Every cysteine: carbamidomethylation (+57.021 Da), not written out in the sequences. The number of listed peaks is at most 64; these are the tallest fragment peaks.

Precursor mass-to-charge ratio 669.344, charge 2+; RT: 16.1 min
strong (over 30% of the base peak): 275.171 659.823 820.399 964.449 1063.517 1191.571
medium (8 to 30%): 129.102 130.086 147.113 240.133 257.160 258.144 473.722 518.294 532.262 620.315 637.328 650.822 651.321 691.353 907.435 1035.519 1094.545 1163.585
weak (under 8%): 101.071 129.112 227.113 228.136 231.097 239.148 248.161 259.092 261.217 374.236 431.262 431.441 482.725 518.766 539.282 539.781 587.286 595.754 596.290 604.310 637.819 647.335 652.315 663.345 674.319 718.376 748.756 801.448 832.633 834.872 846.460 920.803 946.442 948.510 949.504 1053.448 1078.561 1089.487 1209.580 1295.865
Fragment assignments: 147.113 (y(1) +K); 275.171 (y(2) +Q); 374.236 (y(3) +V); 431.262 (y(4) +G); 518.294 (y(5) +S); 647.335 (y(6) +E); 718.376 (y(7) +A); 1094.545 (y(10) +TFQ); 620.315 (b(5)); 691.353 (b(6) +A); 820.399 (b(7) +E); 907.435 (b(8) +S); 964.449 (b(9) +G); 482.725 (b(9)(2+)); 1063.517 (b(10) +V); 532.262 (b(10)(2+)); 1191.571 (b(11) +Q); 596.290 (b(11)(2+)); 129.102 (y(1)-H2O); 130.086 (y(1)-NH3); 257.160 (y(2)-H2O); 258.144 (y(2)-NH3); 227.113 (b(2)-NH3); 674.319 (b(6)-NH3); 946.442 (b(9)-H2O); 473.722 (b(9)-H2O(2+)); 587.286 (b(11)-H2O(2+)); 1035.519 (a(10)); 1163.585 (a(11)); 228.136 (int. VQ); 101.071 (imm Q); 129.112 (imm R)
Peptide call: SRTFQAESGVQK
Estimated probability: 99%
Modified residues: none | Share of listed intensity explained: 67% | Bond coverage: 8 of 11 | Precursor neutral mass: 1336.673 Da

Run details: Conditions of this sample: run type: standard. The fragments were produced by HCD. Sample: chemically synthesised peptides.